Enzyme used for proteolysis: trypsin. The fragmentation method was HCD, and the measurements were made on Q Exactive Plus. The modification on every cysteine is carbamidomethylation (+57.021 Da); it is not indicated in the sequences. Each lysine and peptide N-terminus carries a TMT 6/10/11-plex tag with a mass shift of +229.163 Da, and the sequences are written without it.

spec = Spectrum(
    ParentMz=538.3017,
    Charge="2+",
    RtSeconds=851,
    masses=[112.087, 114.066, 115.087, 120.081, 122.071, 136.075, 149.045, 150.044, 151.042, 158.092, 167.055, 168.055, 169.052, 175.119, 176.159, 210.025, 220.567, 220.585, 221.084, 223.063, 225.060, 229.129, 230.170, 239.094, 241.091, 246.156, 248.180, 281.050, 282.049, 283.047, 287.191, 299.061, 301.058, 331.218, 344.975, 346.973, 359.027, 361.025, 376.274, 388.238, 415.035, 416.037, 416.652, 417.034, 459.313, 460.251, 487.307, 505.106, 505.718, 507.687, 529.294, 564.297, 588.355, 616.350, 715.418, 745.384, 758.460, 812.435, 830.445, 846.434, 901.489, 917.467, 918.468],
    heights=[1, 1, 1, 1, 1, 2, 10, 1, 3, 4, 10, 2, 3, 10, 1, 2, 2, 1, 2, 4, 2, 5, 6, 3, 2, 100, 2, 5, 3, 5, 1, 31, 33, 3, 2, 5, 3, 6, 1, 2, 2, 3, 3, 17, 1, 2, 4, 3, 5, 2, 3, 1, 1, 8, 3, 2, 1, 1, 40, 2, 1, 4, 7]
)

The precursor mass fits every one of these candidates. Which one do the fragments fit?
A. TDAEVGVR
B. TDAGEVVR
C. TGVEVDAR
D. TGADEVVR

Answer: C
Matches among the b and y ions: 4 for A, 4 for B, 11 for C and 5 for D.

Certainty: firm, 99%
Identified fragments: imm. R-NH3 112.087; y1-NH3 158.092; y1 175.119; y2-NH3 229.129; intact tag 230.170; y2 246.156; b1 331.218; b2 388.238; a3 459.313; y4 460.251; b3 487.307; prec-H2O²⁺ 529.294; a4 588.355; b4 616.350; b5 715.418; y7 745.384; b6-H2O 812.435; b6 830.445; b7 901.489